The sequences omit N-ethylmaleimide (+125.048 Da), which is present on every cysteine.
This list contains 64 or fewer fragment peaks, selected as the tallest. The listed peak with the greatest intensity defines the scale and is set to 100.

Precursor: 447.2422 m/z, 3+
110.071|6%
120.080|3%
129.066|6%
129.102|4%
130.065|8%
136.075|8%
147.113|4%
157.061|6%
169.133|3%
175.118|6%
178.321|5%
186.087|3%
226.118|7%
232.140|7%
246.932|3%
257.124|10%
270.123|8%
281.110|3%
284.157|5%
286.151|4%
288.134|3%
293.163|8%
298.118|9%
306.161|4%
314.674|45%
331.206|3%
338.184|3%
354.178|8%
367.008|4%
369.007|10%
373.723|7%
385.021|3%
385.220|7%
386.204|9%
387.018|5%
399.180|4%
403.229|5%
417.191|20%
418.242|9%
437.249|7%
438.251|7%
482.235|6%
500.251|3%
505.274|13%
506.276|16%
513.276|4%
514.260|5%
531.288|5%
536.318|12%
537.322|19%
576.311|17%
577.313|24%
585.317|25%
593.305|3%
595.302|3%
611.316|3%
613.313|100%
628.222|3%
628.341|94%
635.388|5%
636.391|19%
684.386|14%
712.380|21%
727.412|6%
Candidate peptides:
1. ERMPVVPQQQK - 99%
Formula: C57H98N18O17S; Precursor error: -2.3 ppm; Matched intensity: 59%; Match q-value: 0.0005; Observed mass: 1338.705 Da; Stretches of unproven order: E1-R2, P4-V5
Explained peaks:
- 129.10: y(1)-H2O
- 147.11: y(1)
- 226.12: internal PQ
- 257.12: internal QQ
- 286.15: b(2)
- 306.16: y(5)-NH3^2
- 314.67: y(5)^2
- 354.18: internal PQQ
- 385.22: y(3)-H2O
- 386.20: y(3)-NH3
- 399.18: b(3)-H2O
- 403.23: y(3)
- 417.19: b(3)
- 482.24: internal PQQQ
- 513.28: y(4)-H2O
- 514.26: y(4)-NH3
- 531.29: y(4)
- 585.32: a(5)
- 595.30: b(5)-H2O
- 611.32: y(5)-NH3
- 613.31: b(5)
- 628.34: y(5)
- 684.39: a(6)
- 712.38: b(6)
- 727.41: y(6)

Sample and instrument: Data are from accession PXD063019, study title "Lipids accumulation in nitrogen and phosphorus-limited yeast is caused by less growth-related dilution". Species in the dataset: Yarrowia lipolytica and Rhodotorula toruloides. Recorded for this sample: strain: IFO0880; material: cells; method: label-free data-dependent acquisition, Orbitrap Fusion Lumos. The proteins were cleaved with trypsin. Fragmented using HCD.